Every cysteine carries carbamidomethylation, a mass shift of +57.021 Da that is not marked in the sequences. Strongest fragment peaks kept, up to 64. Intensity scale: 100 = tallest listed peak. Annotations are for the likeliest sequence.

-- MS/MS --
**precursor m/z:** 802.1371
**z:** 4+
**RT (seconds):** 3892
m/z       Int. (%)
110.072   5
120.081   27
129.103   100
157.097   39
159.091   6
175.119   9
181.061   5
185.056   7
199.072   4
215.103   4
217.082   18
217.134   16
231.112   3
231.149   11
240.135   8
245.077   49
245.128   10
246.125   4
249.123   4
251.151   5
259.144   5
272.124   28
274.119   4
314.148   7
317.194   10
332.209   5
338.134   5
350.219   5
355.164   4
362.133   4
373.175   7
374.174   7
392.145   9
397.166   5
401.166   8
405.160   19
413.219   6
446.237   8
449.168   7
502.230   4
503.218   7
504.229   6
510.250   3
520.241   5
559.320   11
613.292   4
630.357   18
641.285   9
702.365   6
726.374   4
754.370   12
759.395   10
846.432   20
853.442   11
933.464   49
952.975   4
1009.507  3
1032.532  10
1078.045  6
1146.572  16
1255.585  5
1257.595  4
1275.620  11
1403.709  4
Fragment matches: 175.119: y1 +R | 317.194: y3 +AA | 446.237: y4 +E | 559.320: y5 +L | 630.357: y6 +A | 759.395: y7 +E | 846.432: y8 +S | 933.464: y9 +S | 1032.532: y10 +V | 1146.572: y11 +N | 1275.620: y12 +E | 1403.709: y13 +K | 702.365: y13++ | 952.975: y17++ | 1009.507: y18++ +L | 1078.045: y19++ +H | 157.097: b2 +GV | 272.124: b3 +D | 401.166: b4 +E | 1257.595: y12-H2O | 129.103: a2 | 373.175: a4 | 199.072: int SE-H2O | 215.103: int VD | 217.082: int SE | 217.134: int FP-CO | 245.077: int DE | 245.128: int FP | 246.125: int SW-CO | 251.151: int HL | 274.119: int SW | 350.219: int VHL | 374.174: int EFP | 392.145: int DEF | 397.166: int CVH | 405.160: int PFC | 502.230: int VSWE | 504.229: int PFCV | 510.250: int CVHL | 641.285: int PFCVH | 754.370: int PFCVHL | 110.072: H immonium | 120.081: F immonium | 159.091: W immonium
Likeliest peptide: GVDEFPFCVHLVSWEKENVSSEALEAAR
ID confidence: 99%
Theoretical neutral mass: 3204.5186 Da; Bonds covered: 18 of 27; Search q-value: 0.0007; Residues whose order the peaks leave open: G1-V2, F5-V9, V12-E15

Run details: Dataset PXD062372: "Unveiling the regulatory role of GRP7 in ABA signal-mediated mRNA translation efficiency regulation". Organism of origin: Arabidopsis thaliana. The sample: material: seedlings, 3 days old; strain: Col-0; genotype: pACTIN2::FLAG-eL18y transgenic; extract: anti-FLAG immunoprecipitate; method: in-gel digest, nanoLC-MS/MS Q Exactive. Protein digestion was performed with trypsin. Fragmentation by HCD.